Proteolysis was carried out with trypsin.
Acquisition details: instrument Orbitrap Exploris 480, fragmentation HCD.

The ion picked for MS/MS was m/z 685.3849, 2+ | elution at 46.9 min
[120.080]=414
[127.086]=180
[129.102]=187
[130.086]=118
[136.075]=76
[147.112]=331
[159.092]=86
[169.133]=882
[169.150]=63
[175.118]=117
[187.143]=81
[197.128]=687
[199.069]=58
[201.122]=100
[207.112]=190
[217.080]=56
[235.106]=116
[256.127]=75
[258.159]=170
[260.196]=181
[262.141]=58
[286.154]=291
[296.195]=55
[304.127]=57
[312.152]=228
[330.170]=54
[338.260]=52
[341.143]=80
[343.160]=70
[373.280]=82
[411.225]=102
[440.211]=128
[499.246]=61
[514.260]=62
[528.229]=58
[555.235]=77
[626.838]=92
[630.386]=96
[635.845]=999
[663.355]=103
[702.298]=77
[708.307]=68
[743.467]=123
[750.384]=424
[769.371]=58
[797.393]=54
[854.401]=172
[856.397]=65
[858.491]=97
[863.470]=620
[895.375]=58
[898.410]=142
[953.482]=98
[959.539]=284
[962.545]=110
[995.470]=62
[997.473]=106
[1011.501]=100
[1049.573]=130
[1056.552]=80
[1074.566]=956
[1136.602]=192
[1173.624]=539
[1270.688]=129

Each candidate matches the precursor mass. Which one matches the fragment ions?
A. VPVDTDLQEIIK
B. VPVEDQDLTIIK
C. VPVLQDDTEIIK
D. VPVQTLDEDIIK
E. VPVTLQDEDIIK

A, i.e. VPVDTDLQEIIK. Ion matches (b and y): 15 for A, 10 for B, 10 for C, 10 for D and 10 for E.

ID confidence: 99%
Annotated peaks: y1-H2O 129.102 | y1-NH3 130.086 | y1 147.112 | a2 169.133 | b2 197.128 | int. DT 217.080 | y2 260.196 | b3 296.195 | int. PVD 312.152 | y3 373.280 | b4 411.225 | int. PVDTD 528.229 | y11-H2O++ 626.838 | y5 630.386 | y11++ 635.845 | y6 743.467 | y7 858.491 | y8 959.539 | b9 997.473 | y9-H2O 1056.552 | y9 1074.566 | y10 1173.624 | y11 1270.688